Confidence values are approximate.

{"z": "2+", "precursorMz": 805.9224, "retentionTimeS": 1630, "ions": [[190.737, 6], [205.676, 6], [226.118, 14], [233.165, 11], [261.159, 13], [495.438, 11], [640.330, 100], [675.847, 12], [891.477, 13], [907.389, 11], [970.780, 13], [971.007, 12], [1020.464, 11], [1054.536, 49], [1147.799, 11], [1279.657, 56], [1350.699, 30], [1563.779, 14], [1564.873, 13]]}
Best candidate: IFAPQYNSTDTLIK 90%
Modified residues: none; Calculated monoisotopic mass: 1609.8352 Da; Precursor error: -3.1 ppm; Share of listed intensity explained: 73%; Backbone bonds with an ion: 4 of 13; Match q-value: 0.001; Protein: Transmembrane protein (SS50377_14274, V6LNA0); Protein positions: 35-48; Residues whose order the peaks leave open: I1-F2, P4-Q5, N7-K14
What each peak is:
226.118  int(PQ)
233.165  a2
261.159  b2
640.330  y11 2+
675.847  y12 2+
891.477  y8
1054.536  y9
1279.657  y11
1350.699  y12

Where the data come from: Origin (species): Spironucleus salmonicida. Sample conditions: extract: native anti-HA co-immunoprecipitation eluate. Enzyme used for proteolysis: trypsin. The instrument used was Orbitrap Fusion Lumos.